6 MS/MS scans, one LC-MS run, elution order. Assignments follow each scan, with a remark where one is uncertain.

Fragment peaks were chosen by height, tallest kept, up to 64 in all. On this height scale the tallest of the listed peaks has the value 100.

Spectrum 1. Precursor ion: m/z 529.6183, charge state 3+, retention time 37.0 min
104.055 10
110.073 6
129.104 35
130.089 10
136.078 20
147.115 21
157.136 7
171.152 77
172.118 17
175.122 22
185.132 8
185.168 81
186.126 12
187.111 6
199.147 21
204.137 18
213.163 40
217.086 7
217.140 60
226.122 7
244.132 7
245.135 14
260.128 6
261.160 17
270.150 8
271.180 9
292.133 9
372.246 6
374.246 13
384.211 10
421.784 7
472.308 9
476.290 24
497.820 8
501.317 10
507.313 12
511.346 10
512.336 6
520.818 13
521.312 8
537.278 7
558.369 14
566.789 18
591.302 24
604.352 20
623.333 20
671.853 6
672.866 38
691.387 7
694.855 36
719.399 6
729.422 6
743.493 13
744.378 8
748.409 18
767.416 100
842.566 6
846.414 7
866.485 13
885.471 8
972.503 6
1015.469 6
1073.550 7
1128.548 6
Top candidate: VVS(fo)SITSHGPGYLNK
Certainty: possible
Alternative assignments: VVSS(fo)ITSHGPGYLNK (possible)
Interpreted peaks (top candidate):
110.073,H immonium
129.104,y1-H2O
130.089,y1-NH3
136.078,Y immonium
147.115,y1
171.152,a2
199.147,b2
244.132,y2-NH3
261.160,y2
374.246,y3
537.278,y10 2+
691.387,y6
694.855,y13 2+
748.409,y7
885.471,y8
972.503,y9
1073.550,y10

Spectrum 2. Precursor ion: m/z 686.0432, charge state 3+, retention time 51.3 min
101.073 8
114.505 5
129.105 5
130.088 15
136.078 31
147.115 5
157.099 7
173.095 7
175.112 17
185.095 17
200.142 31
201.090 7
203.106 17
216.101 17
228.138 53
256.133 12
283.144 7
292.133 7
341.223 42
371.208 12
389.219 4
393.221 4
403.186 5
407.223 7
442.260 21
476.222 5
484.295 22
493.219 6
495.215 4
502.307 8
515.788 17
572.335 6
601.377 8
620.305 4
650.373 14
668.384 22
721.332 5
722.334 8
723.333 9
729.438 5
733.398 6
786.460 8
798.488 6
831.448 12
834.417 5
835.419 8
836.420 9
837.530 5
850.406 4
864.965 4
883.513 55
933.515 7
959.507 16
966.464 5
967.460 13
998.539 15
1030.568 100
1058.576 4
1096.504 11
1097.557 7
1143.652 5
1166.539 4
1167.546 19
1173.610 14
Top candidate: RVDIPSYQVDPGQVIS(fo)VR
Certainty: probable
Alternative assignments: none
Interpreted peaks:
101.073,Q immonium
136.078,Y immonium
283.144,PGQ internal
341.223,QVI internal
371.208,b3
389.219,y3
407.223,b7-H2O 2+
442.260,y8 2+
476.222,PSYQ internal
484.295,b4
502.307,y4
601.377,y5
650.373,b6-H2O
668.384,b6
729.438,y6
786.460,y7
831.448,b7
883.513,y8
959.507,b8
998.539,y9
1058.576,b9
1173.610,b10

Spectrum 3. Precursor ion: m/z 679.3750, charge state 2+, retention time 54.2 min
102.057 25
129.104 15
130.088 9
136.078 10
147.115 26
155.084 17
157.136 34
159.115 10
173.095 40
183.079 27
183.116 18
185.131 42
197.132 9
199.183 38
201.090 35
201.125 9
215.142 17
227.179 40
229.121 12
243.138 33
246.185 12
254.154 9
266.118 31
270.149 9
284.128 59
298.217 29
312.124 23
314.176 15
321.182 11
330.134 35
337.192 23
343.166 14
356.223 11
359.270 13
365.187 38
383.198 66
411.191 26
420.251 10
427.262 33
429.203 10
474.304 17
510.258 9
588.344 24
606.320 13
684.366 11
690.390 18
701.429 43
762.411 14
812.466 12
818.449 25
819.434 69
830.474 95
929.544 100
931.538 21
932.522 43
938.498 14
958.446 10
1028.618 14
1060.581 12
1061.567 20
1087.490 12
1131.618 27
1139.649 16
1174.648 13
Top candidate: EAT(fo)VVELNDLVK
Certainty: probable
Alternative assignments: none
Interpreted peaks:
102.057,a1
129.104,y1-H2O
130.088,y1-NH3
147.115,y1
173.095,a2
183.079,b2-H2O
201.090,b2
246.185,y2
312.124,b3-H2O
330.134,b3
343.166,LND internal
359.270,y3
411.191,b4-H2O
429.203,b4
474.304,y4
510.258,b5-H2O
588.344,y5
701.429,y6
812.466,y7-H2O
830.474,y7
929.544,y8
1028.618,y9
1139.649,y10-H2O

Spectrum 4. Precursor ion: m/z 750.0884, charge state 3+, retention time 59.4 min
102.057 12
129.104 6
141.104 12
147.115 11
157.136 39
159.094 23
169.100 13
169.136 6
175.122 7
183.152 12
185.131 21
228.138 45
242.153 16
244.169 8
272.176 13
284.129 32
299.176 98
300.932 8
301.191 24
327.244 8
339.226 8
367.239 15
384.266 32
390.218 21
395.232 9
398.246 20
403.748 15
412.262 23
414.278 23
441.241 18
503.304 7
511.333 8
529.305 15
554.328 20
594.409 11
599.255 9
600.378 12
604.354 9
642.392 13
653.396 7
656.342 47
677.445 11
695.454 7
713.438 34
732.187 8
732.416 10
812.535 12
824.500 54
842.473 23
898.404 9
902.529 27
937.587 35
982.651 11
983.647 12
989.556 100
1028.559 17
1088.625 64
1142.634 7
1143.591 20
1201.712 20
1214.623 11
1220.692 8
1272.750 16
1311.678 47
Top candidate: (cam)-KVVPITEIPADWEALDIGPK
Certainty: likely
Alternative assignments: none
Interpreted peaks:
102.057,E immonium
129.104,y1-H2O
141.104,PA-CO internal
147.115,y1
157.136,AL-CO internal
159.094,W immonium
169.100,PA internal
185.131,AL internal
244.169,y2
284.129,PAD internal
301.191,y3
339.226,b6-H2O 2+
367.239,b3-NH3
384.266,b3
403.748,b7-H2O 2+
414.278,y4
441.241,PITE internal
529.305,y5
554.328,PITEI internal
594.409,b5
599.255,PADWE internal
642.392,y6
656.342,y12 2+
677.445,b6-H2O
695.454,b6
824.500,b7
842.473,y8
937.587,b8
1028.559,y9
1143.591,y10
1214.623,y11
1311.678,y12

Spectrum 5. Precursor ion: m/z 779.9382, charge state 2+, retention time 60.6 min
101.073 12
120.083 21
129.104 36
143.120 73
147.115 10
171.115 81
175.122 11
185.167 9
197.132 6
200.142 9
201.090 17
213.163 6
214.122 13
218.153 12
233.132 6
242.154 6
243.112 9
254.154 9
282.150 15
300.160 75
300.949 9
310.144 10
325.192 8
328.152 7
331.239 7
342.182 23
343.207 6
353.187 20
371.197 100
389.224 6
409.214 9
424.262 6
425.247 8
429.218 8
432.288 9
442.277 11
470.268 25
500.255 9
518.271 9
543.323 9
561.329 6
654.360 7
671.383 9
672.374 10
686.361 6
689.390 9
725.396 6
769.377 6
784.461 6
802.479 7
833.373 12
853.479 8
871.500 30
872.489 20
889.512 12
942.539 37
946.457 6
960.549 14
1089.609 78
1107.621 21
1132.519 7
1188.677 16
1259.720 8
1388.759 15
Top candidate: unassigned

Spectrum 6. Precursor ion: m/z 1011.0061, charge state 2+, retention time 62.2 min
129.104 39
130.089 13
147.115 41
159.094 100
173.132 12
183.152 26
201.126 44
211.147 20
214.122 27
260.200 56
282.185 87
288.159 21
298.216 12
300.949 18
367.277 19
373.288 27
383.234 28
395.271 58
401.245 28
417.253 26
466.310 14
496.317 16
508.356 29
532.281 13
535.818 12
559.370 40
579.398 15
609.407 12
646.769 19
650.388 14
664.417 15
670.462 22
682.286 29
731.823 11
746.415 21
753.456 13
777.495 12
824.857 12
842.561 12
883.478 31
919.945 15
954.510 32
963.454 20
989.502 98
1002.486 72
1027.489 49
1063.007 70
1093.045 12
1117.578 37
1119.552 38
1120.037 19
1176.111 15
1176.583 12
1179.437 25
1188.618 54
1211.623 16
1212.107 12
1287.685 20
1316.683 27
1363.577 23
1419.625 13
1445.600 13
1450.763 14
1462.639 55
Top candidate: (carb)-YGNNDDRADDIAVWLLK
Certainty: unlikely
Alternative assignments: none
Interpreted peaks:
129.104,y1-H2O
130.089,y1-NH3
147.115,y1
159.094,W immonium
260.200,y2
373.288,y3
559.370,y4
646.769,b11 2+
650.388,y11 2+
682.286,b12 2+
731.823,b13 2+
824.857,b14 2+
842.561,y7
1002.486,precursor-NH3 2+
1179.437,b10
1363.577,b12
1445.600,b13-NH3
1462.639,b13

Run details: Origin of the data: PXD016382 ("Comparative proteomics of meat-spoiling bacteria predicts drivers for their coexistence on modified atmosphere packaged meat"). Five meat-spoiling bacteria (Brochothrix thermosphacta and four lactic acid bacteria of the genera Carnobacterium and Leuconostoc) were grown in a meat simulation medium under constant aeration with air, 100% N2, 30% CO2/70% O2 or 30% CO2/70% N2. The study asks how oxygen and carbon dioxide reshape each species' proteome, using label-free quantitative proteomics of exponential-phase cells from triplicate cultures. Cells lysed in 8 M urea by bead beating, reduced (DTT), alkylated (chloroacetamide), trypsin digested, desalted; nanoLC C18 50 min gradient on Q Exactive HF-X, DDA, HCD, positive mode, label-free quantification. The sample: material: bacterial cells; medium: meat simulation medium; time: exponential growth phase. The protein sample was treated with trypsin for digestion. The instrument in this experiment was Q Exactive HF-X; ions were fragmented by HCD.